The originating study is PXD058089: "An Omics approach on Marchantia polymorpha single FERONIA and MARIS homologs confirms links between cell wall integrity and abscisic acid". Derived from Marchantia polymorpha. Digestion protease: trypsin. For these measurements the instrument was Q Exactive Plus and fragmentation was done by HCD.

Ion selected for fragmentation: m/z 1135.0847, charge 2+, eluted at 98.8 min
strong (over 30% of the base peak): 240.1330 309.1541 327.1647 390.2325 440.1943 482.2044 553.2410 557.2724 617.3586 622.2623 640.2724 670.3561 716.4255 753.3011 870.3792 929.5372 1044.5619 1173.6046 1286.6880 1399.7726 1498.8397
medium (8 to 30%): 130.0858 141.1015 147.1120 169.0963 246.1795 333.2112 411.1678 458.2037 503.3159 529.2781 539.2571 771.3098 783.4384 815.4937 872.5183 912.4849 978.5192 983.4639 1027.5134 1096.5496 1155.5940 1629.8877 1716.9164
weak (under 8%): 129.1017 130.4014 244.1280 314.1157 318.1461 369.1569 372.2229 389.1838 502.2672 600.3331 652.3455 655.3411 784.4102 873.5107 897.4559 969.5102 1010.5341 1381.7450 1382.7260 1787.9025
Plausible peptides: {"C(pyrocam)AVPAASMVLLEDGGVVNIGSVK": "likely, 70%"}
Annotation:
ion	m/z
y1-H2O	129.1017
y1-NH3	130.0858
internal PA-CO	141.1015
y1	147.1120
internal PA	169.0963
internal PAA	240.1330
internal GSV	244.1280
y2	246.1795
b3	314.1157
internal SMV	318.1461
internal PAAS	327.1647
y3	333.2112
y4-H2O	372.2229
internal ASMV	389.1838
y4	390.2325
b4	411.1678
internal PAASM	458.2037
b5	482.2044
y5	503.3159
b6	553.2410
internal PAASMV	557.2724
y6-NH3	600.3331
y6	617.3586
b7-H2O	622.2623
b7	640.2724
y7	716.4255
b8-H2O	753.3011
b8	771.3098
y8	815.4937
b9	870.3792
y9	872.5183
y10	929.5372
y20-H2O(2+)	969.5102
y20(2+)	978.5192
b10	983.4639
y11	1044.5619
b11	1096.5496
y12-H2O	1155.5940
y12	1173.6046
y13	1286.6880
y14	1399.7726
y15	1498.8397
y16	1629.8877
y17	1716.9164